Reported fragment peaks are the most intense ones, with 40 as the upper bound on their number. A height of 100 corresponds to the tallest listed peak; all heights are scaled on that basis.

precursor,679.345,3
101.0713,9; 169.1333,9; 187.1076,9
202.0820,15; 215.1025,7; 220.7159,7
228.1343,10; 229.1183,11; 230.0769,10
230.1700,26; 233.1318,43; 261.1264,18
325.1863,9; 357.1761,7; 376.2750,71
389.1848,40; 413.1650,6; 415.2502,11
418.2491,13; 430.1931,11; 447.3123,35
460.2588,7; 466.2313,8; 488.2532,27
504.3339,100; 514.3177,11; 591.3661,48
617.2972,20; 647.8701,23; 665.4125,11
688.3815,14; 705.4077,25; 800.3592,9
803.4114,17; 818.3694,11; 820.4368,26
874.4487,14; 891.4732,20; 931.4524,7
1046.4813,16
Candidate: M[Oxidation]IQVESNLDVADNSGAK[TMT6plex]
Match confidence: 99%
Other candidates: none found
PTMs: oxidation on M1 and a TMT 6/10/11-plex tag on K17
Elemental formula: C81[13C]4H143N22[15N]O32S
Explained intensity: 87%
Cleavages seen: 14 of 16
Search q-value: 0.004
Protein: Large ribosomal subunit protein uL14 (rplN, A0A6P1ZDW1)
Position in protein: 1-17
Organism: Oceanidesulfovibrio marinus
Order taken from the database: M1-I2, S6-N7
Fragment matches: [(504.3339, "y3"), (376.2750, "y1"), (591.3661, "y4"), (233.1318, "a2"), (389.1848, "b3"), (447.3123, "y2"), (488.2532, "b4"), (820.4368, "y6"), (230.1700, "cleaved tag"), (705.4077, "y5"), (891.4732, "y7"), (617.2972, "b5"), (261.1264, "b2"), (803.4114, "y6-NH3"), (1046.4813, "b9"), (202.0820, "int(SN)"), (874.4487, "y7-NH3"), (688.3815, "y5-NH3"), (430.1931, "int(VESN)"), (818.3694, "b7"), (229.1183, "int(VE)"), (230.0769, "int(DN)"), (228.1343, "int(QV)"), (101.0713, "Imm-Q"), (187.1076, "int(DV-CO)"), (325.1863, "b3-CH4SO"), (800.3592, "b7-H2O"), (215.1025, "int(DV)"), (931.4524, "b8"), (357.1761, "int(QVE)"), (460.2588, "a4")]

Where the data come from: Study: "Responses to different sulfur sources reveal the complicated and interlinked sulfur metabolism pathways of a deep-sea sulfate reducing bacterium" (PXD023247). Material from Oceanidesulfovibrio marinus was analysed. Sample conditions: run type: fraction series; strain: CS1; material: cells. Digestion: trypsin. Mass spectrometer: Q Exactive Plus. Fragmentation method: HCD.